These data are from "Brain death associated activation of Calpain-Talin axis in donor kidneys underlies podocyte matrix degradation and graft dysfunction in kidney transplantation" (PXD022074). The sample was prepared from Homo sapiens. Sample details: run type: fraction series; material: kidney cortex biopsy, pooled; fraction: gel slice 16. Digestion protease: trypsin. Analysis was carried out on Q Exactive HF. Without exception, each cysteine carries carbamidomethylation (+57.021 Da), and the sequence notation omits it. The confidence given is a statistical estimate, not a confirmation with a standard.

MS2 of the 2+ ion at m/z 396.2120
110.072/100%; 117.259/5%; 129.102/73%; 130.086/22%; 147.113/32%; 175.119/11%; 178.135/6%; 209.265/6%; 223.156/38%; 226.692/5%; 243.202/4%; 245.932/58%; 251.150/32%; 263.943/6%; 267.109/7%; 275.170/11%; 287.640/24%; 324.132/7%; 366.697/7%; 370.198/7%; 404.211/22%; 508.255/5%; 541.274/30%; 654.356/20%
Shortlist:
- HLHEGAK: high, 99%
Modifications: none | Chemical formula: C34H54N12O10 | Precursor error: +1.1 ppm | Intensity explained: 79% | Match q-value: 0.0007
What each peak is: 110.07 immonium H; 129.10 y1-H2O; 223.16 a2; 147.11 y1; 251.15 b2; 541.27 y5; 287.64 b5++; 130.09 y1-NH3; 404.21 y4; 654.36 y6; 275.17 y3; 370.20 b3-H2O; 267.11 internal HE; 324.13 internal HEG